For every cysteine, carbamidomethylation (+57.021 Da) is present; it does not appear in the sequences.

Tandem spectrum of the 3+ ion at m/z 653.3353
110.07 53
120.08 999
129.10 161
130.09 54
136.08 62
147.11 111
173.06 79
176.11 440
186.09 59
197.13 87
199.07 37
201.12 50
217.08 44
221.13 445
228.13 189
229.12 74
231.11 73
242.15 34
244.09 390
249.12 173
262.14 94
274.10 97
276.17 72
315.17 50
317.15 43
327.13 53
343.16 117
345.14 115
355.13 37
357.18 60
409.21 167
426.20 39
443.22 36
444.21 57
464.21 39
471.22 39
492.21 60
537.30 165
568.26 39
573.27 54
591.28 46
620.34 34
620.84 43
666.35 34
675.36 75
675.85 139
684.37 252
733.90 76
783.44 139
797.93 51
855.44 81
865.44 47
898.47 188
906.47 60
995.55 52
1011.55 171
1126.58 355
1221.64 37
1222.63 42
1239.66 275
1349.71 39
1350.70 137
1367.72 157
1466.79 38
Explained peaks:
147.11  y1
262.14  y2
409.21  y3
537.30  y4
684.37  y5
783.44  y6
898.47  y7
1011.55  y8
1126.58  y9
1239.66  y10
620.34  y10²⁺
1367.72  y11
1466.79  y12
733.90  y12²⁺
797.93  y14²⁺
855.44  y15²⁺
249.12  b2
492.21  b5
591.28  b6
129.10  y1-H2O
130.09  y1-NH3
1222.63  y10-NH3
1349.71  y11-H2O
1350.70  y11-NH3
675.36  y11-H2O²⁺
675.85  y11-NH3²⁺
231.11  b2-H2O
573.27  b6-H2O
221.13  a2
464.21  a5
173.06  int DG
199.07  int TD-H2O
201.12  int LD-CO
217.08  int TD
228.13  int VQ
229.12  int LD
242.15  int QL
244.09  int DGA
274.10  int TDG
276.17  int FK
343.16  int DGAV
345.14  int TDGA
357.18  int QLD
443.22  int DLDV
120.08  F immonium
620.84  y10²⁺ M+1
Interpretation: FTDGAVQLDLDVFKFDK (very high)
Chemical formula: C91H136N20O28 | Theoretical neutral mass: 1956.9833 Da | Precursor mass error: +0.4 ppm | Matched intensity: 83% | Backbone bonds with an ion: 14 of 16 | Neutral mass: 1956.984 Da

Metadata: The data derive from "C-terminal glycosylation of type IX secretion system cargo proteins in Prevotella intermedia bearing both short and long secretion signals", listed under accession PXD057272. Organism: Prevotella intermedia ATCC 25611 = DSM 20706. The sample: strain: ATCC 25611; medium: brain-heart infusion and tryptic soy broth with hemin, vitamin K and cysteine; time: 24 h growth. enzyme=trypsin. Spectrometer: Orbitrap Fusion Lumos.